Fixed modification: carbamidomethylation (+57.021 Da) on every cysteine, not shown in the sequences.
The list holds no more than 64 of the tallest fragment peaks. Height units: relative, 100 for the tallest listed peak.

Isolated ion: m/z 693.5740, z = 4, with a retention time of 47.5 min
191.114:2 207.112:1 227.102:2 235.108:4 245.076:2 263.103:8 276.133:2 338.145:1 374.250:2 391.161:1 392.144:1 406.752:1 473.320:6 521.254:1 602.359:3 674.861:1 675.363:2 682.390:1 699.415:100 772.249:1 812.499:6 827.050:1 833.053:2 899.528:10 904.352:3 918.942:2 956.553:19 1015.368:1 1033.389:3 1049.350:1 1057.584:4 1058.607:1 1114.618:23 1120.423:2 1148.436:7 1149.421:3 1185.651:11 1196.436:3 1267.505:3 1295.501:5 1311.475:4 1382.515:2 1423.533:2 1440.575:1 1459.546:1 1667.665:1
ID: GAFDETCEHYGGVYAGTGSLPEVAKR
Confidence in the match: 99%
Modified residues: only the fixed ones; Molecular formula: C120H179N33O41S; Error: +0.4 ppm; Bonds covered: 13 of 25; Neutral mass: 2770.267 Da
Annotated peaks:
191.114 2 ?
207.112 1 internal YA-CO
227.102 2 internal PE
235.108 4 internal YA
245.076 2 internal DE
263.103 8 internal FD
276.133 2 b3
338.145 1 ?
374.250 2 y3
391.161 1 b4
392.144 1 internal FDE
406.752 1 y7++
473.320 6 y4
521.254 1 ?
602.359 3 y5
674.861 1 y13++
675.363 2 ?
682.390 1 y6-NH3
699.415 100 y6
772.249 1 ?
812.499 6 y7
827.050 1 ?
833.053 2 ?
899.528 10 y8
904.352 3 ?
918.942 2 ?
956.553 19 y9
1015.368 1 ?
1033.389 3 ?
1049.350 1 ?
1057.584 4 y10
1058.607 1 ?
1114.618 23 y11
1120.423 2 ?
1148.436 7 ?
1149.421 3 ?
1185.651 11 y12
1196.436 3 ?
1267.505 3 ?
1295.501 5 ?
1311.475 4 ?
1382.515 2 ?
1423.533 2 ?
1440.575 1 ?
1459.546 1 ?
1667.665 1 ?

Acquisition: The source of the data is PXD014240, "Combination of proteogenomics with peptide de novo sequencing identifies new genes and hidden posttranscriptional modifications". Biological source: Sordaria macrospora. Conditions of this sample: strain: R19027 (wild type); genotype: wild type; genome: PRJNA391581; material: mycelium; time: 7 days; medium: BMM liquid medium; method: trypsin digestion, pH 8. The protease used was trypsin.